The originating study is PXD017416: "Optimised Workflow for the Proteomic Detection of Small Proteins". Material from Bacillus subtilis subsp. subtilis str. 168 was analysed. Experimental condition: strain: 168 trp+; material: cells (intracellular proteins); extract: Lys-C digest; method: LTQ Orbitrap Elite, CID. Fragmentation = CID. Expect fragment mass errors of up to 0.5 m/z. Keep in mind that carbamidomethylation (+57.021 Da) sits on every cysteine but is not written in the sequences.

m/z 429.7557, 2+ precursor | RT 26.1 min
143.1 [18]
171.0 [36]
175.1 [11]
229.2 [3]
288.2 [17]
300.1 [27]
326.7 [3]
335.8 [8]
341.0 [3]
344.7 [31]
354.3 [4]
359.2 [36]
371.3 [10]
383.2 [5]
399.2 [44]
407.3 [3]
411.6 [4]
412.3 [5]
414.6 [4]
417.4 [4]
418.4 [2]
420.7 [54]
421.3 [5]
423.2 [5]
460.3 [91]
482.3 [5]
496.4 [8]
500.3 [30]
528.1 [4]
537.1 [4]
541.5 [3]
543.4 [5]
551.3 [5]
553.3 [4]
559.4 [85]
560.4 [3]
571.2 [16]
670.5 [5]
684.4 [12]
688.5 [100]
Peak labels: 175.1 y1 +R, 288.2 y2 +I, 359.2 y3 +A, 460.3 y4 +T, 559.4 y5 +V, 688.5 y6 +E, 344.7 y6^2+, 171.0 b2 +GL, 300.1 b3 +E, 399.2 b4 +V, 500.3 b5 +T, 571.2 b6 +A, 684.4 b7 +I, 670.5 y6-H2O, 482.3 b5-H2O, 553.3 b6-H2O, 143.1 a2, 371.3 a4, 420.7 parent-H2O^2+, 560.4 y5 isotope
Match: GLEVTAIR
Certainty: 0.99
Runners-up: none found
Elemental formula: C37H67N11O12; Monoisotopic mass: 857.4971 Da; Precursor error: -0.3 ppm; Matched intensity: 88%; Cleavages seen: 6 of 7; Protein: Small ribosomal subunit protein uS11 (rpsK, P04969); Residues the ladder does not order: G1-L2